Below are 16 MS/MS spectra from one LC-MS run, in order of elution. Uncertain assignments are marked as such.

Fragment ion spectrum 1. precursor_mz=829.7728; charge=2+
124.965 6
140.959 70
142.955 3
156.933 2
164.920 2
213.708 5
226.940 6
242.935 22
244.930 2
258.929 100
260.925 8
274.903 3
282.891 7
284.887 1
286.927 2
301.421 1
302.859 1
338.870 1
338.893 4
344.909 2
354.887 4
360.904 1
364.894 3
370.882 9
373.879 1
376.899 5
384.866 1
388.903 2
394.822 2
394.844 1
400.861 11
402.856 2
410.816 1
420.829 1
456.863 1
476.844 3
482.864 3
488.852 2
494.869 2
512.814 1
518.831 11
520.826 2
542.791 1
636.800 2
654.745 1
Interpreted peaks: none
Matches: none found

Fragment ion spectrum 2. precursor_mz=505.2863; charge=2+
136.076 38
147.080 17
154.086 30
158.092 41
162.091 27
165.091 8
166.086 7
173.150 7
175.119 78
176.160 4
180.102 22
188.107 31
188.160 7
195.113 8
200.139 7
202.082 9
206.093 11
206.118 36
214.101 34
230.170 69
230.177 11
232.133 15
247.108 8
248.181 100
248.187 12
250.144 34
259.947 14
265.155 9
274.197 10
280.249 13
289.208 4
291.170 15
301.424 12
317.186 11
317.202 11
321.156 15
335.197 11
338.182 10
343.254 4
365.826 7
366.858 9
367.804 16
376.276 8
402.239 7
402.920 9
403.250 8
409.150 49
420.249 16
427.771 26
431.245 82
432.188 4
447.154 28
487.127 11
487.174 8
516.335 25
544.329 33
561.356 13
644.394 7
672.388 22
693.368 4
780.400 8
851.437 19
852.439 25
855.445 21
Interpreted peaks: none
Matches: no peptide assigned

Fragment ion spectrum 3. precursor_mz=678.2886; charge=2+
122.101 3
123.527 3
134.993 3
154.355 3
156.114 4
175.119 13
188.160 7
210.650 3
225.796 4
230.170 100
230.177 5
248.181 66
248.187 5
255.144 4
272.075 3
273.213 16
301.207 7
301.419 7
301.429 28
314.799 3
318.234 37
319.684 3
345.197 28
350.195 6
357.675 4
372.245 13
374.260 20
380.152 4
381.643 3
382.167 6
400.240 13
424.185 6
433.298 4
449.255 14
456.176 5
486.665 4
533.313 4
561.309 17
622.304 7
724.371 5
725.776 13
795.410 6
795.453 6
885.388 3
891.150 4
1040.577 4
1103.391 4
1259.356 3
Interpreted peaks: none
Matches: no confident match

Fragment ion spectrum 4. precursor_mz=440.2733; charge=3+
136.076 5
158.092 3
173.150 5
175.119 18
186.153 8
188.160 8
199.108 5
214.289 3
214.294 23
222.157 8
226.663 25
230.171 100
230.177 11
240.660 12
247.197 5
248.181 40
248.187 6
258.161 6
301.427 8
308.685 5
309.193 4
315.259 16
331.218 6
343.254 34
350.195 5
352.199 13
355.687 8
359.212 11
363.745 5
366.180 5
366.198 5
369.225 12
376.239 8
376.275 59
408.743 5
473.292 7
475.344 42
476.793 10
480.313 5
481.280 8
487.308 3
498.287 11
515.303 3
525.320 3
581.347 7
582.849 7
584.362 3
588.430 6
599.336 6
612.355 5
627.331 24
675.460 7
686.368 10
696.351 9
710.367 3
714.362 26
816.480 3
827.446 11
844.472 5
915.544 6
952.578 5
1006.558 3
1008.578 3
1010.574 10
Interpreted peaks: 230.171: cleaved tag, 376.275: y1, 475.344: y2, 714.362: b4-NH3, 627.331: b3-NH3, 359.212: b1, 498.287: b2-NH3, 827.446: b5-NH3, 675.460: y4, 588.430: y3, 331.218: a1, 258.161: b2++, 366.198: b4++, 844.472: b5, 816.480: a5
Matches: {"[+229.1629]-ERESLVK[+229.1629]": "good, 90%"}
PTMs: a TMT 6/10/11-plex tag on the N-terminus and a TMT 6/10/11-plex tag on K7
Molecular formula: C52[13C]8H105N13[15N]2O17
Calculated mass: 1317.8022 Da
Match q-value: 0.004
Protein match: Centrosomal protein of 120 kDa (Cep120, Q7TSG1)
Location: 696-702

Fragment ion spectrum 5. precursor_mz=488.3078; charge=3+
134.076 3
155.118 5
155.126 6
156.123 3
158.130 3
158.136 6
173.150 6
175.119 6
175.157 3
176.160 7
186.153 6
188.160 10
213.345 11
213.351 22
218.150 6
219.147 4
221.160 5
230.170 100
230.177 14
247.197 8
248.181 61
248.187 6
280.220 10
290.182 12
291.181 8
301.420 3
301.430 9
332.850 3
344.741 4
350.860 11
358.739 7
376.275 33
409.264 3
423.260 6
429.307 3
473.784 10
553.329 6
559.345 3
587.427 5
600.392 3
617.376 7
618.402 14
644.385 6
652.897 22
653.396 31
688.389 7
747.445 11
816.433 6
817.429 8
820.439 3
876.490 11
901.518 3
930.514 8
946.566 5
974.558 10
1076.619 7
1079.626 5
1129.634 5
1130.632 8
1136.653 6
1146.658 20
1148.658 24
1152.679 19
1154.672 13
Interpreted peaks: none
Matches: unassigned

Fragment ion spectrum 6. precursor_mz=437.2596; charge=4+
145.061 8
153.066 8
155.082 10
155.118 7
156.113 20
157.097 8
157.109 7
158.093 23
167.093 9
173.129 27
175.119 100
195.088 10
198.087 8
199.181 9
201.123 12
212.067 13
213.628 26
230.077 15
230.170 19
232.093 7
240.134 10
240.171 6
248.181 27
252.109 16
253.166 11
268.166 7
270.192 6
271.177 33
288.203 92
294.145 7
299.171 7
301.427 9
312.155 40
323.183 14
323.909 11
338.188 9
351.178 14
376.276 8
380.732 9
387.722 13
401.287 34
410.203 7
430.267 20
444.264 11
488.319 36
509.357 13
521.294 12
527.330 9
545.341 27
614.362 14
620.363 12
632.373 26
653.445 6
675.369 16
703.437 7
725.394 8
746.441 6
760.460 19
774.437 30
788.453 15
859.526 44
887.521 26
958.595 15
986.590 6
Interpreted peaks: none
Matches: unassigned

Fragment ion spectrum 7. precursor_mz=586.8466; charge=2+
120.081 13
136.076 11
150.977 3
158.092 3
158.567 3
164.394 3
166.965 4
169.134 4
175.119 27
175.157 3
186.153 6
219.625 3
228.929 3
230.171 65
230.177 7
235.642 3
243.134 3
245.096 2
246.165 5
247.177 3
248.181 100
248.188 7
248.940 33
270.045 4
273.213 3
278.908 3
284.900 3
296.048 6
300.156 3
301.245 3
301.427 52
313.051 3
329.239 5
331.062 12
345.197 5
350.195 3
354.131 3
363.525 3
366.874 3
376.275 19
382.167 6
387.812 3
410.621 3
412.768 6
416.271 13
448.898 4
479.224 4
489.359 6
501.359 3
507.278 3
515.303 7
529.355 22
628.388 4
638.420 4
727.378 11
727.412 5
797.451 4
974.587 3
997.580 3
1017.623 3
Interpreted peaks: none
Matches: no confident match

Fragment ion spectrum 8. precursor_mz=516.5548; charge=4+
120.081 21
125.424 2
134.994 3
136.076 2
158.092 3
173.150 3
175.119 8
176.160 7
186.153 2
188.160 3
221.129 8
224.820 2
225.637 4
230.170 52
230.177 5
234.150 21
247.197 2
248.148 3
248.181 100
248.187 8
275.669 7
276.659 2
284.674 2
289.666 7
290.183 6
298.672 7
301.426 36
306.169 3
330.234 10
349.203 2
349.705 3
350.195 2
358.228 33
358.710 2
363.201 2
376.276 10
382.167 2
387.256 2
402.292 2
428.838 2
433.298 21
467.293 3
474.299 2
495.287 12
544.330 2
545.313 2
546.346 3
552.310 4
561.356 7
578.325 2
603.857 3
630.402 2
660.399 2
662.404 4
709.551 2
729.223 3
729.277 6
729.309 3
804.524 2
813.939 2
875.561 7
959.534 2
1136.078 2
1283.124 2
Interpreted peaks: none
Matches: unassigned

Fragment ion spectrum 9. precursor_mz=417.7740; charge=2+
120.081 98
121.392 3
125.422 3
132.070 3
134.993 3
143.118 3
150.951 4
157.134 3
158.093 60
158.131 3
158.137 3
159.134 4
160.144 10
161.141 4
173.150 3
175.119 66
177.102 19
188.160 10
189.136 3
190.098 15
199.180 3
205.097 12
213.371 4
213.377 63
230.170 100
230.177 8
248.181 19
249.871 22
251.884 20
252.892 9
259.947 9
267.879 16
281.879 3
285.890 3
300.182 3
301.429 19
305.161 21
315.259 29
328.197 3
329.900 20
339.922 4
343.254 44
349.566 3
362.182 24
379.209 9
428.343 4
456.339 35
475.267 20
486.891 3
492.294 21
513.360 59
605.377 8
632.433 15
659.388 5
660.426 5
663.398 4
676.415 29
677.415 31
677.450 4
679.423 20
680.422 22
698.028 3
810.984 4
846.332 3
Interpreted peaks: none
Matches: none found

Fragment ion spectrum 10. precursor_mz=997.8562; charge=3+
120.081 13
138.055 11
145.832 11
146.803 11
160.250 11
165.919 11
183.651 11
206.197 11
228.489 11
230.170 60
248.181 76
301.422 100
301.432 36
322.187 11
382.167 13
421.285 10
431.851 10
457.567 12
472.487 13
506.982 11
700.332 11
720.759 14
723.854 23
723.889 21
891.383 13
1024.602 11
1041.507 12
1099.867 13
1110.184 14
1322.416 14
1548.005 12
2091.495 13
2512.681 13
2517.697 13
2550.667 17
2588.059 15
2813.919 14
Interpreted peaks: none
Matches: unassigned

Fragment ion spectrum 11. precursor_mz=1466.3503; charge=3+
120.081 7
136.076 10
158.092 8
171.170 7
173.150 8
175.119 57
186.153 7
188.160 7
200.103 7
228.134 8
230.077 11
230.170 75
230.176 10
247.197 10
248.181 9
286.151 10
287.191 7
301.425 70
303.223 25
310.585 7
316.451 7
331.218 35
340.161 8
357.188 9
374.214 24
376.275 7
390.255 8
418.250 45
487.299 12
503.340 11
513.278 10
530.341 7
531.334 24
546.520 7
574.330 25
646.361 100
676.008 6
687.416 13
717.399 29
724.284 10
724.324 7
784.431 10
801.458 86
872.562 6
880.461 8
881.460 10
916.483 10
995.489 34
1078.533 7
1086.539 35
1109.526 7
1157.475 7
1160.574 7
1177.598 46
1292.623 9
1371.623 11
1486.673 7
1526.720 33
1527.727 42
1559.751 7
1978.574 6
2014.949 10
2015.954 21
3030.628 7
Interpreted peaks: none
Matches: unknown

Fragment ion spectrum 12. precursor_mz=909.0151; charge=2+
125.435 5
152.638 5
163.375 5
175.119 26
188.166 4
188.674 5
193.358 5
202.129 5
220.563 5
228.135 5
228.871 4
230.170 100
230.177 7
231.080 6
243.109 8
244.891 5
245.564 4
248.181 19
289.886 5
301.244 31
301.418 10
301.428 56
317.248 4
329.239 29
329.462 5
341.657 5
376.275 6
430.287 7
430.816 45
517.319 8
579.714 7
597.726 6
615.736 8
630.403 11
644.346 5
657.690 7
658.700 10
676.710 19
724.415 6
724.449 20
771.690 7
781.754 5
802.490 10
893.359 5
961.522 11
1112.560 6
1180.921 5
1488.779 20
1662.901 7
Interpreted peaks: none
Matches: no peptide assigned

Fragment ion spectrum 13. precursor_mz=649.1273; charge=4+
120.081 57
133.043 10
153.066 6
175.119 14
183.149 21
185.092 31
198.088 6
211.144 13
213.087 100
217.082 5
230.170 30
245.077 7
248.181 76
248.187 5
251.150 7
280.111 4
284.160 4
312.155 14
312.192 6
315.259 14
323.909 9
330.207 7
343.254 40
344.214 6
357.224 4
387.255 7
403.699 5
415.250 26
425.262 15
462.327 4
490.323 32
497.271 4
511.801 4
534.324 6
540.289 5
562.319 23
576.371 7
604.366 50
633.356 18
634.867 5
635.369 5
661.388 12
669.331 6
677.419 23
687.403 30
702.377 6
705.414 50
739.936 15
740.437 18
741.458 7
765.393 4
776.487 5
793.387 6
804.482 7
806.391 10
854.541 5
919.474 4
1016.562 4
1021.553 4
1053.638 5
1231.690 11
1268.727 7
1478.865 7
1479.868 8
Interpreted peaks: none
Matches: none found
Several fragments fit a peptide of similar m/z: [+229.1629]-NAFAC[+57.0215]FDEEASGFIHEDHLR, charge 4, m/z 649.31; its peaks: 175.119: y1, 415.250: b2, 425.262: y3, 540.289: y4, 562.319: b3, 633.356: b4, 669.331: y5, 793.387: b5, 806.391: y6, 919.474: y7

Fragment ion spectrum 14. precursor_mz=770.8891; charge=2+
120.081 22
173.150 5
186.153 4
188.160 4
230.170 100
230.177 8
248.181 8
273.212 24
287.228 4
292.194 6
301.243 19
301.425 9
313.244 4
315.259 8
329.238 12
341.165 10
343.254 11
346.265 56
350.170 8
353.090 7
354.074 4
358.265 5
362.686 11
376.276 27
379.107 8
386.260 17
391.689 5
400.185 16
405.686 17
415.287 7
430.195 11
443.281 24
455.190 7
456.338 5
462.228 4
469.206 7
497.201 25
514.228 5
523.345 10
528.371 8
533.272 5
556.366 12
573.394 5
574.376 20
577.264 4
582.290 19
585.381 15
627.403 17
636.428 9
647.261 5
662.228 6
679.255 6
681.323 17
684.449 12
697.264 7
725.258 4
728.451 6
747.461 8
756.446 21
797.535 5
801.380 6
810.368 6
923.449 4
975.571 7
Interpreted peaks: none
Matches: none found

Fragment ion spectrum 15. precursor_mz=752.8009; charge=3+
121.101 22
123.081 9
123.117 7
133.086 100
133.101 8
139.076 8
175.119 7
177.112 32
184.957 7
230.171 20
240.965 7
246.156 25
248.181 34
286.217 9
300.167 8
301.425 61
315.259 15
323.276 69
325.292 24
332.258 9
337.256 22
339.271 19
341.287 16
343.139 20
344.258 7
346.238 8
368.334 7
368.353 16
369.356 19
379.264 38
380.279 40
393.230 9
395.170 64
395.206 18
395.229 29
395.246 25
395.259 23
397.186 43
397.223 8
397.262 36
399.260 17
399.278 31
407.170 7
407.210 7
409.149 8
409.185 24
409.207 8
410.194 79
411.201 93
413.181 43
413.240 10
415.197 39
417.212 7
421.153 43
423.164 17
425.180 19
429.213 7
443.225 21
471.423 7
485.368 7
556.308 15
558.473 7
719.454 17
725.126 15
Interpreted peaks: none
Matches: no confident match

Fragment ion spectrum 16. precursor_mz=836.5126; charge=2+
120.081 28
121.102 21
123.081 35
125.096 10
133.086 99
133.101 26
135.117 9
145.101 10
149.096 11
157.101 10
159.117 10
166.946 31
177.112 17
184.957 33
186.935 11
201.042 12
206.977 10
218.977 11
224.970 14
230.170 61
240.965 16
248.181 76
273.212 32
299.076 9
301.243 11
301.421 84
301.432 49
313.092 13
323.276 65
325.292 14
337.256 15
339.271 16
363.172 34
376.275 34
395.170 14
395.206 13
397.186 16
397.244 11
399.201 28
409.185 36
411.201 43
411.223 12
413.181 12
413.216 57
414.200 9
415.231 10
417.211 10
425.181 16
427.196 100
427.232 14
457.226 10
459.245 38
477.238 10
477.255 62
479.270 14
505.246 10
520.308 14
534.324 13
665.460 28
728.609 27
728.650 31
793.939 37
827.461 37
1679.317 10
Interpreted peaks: none
Matches: unassigned

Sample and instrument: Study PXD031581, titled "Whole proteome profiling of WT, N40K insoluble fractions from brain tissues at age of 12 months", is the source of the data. Species: Mus musculus. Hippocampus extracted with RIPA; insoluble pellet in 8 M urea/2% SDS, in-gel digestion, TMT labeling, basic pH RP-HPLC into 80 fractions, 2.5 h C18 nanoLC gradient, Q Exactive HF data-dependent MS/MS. Experimental condition: run type: fraction series; material: hippocampus; time: 12 months of age; extract: RIPA-insoluble fraction (8 M urea, 2% SDS); tmt mix: wild type and N40K transgenic; fraction: 36. Peptides were produced with trypsin as the protease. Fragmentation was carried out by HCD, with Q Exactive HF as the instrument.